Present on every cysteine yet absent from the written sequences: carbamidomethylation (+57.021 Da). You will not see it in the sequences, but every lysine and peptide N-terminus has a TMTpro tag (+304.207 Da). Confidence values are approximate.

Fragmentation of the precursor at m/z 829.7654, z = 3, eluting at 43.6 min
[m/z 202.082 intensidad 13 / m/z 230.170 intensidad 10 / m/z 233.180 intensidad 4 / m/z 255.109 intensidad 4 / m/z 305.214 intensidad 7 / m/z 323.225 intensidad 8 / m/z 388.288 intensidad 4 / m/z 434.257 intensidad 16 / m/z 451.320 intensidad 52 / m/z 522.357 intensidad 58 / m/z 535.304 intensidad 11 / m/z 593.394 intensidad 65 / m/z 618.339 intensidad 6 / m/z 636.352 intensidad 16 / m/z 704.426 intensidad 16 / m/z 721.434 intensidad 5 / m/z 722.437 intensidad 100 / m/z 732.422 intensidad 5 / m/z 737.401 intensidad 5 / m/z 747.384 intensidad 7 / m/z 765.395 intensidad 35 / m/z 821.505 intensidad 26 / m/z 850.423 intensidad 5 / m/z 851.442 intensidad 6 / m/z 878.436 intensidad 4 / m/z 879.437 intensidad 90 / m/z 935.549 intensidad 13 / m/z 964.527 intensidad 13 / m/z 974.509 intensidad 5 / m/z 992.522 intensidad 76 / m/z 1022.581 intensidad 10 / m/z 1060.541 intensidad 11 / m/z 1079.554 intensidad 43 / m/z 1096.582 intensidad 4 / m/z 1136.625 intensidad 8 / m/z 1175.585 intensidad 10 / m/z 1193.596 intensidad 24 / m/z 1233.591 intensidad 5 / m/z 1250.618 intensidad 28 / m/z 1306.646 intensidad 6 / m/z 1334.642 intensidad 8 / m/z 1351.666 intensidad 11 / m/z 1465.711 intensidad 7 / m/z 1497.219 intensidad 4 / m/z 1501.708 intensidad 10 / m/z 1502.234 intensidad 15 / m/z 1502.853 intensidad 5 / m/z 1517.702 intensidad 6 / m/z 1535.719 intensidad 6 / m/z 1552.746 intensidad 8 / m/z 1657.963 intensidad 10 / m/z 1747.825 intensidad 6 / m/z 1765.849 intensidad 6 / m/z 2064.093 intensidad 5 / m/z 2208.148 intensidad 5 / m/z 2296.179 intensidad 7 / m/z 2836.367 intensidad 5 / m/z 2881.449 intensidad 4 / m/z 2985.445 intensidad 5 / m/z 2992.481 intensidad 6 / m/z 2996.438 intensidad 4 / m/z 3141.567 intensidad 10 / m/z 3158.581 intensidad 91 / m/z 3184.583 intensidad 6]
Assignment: ETTENLSNGTNSNVEAAK
Certainty: very high, 99%
PTMs: only the fixed ones | Elemental formula: C90[13C]14H173N25[15N]4O40 | Calculated mass: 2486.2746 Da | Bond coverage: 17 of 17 | Measured neutral mass: 2486.274 Da | Order not shown by the fragments: none
Labelled peaks:
ion	m/z
y1 +K	451.32
y2 +A	522.36
y3 +A	593.39
y4 +E	722.44
y5 +V	821.51
y6 +N	935.55
y7 +S	1022.58
y8 +N	1136.63
b1 +E	434.26
b2 +T	535.30
b3 +T	636.35
b4 +E	765.40
b5 +N	879.44
b6 +L	992.52
b7 +S	1079.55
b8 +N	1193.60
b9 +G	1250.62
b10 +T	1351.67
b11 +N	1465.71
b12 +S	1552.75
b14 +NV	1765.85
y4-H2O	704.43
b3-H2O	618.34
b4-H2O	747.38
b6-H2O	974.51
b8-H2O	1175.59
b9-NH3	1233.59
b10-NH3	1334.64
b12-NH3	1535.72
a4	737.40
a5	851.44
a6	964.53
int. SN	202.08
tag ion	305.21

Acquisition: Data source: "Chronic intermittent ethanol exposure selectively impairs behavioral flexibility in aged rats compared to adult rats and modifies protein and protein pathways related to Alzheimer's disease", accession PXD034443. Taxon: Rattus norvegicus. Sample details: material: hippocampus; time: young adult (8 weeks old at start); tmt mix: ethanol gavage and water gavage rats; fraction: 13. The proteins were cleaved with trypsin. Spectra from Q Exactive HF.